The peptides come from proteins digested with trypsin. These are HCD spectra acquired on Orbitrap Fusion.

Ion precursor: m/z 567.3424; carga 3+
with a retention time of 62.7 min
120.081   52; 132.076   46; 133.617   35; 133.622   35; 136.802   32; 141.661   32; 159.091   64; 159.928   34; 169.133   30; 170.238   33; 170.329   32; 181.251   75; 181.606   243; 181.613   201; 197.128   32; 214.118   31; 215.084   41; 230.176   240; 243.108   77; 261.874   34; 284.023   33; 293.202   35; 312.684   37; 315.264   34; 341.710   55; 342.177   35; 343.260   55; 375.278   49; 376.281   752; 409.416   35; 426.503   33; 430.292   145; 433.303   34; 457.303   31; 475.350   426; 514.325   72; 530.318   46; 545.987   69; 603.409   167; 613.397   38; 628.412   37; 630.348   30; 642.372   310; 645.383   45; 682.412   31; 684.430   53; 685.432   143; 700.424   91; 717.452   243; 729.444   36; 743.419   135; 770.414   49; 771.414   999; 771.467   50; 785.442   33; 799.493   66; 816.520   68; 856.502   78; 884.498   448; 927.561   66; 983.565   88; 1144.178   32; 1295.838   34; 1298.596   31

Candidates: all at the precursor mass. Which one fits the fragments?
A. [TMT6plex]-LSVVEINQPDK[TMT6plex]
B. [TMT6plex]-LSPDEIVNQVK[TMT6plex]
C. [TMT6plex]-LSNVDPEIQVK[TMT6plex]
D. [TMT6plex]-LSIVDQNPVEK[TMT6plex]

Candidate B. The b and y ion matches total 4 for A, 11 for B, 5 for C and 3 for D.

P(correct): 99%
Annotated peaks: 771.414 is b5+, 376.281 is y1+, 884.498 is b6+, 475.350 is y2+, 642.372 is b4+, 717.452 is y4+, 603.409 is y3+, 430.292 is b2+, 743.419 is a5+, 700.424 is y4-NH3+, 983.565 is b7+, 856.502 is a6+, 816.520 is y5+, 799.493 is y5-NH3+, 343.260 is b1+, 315.264 is a1+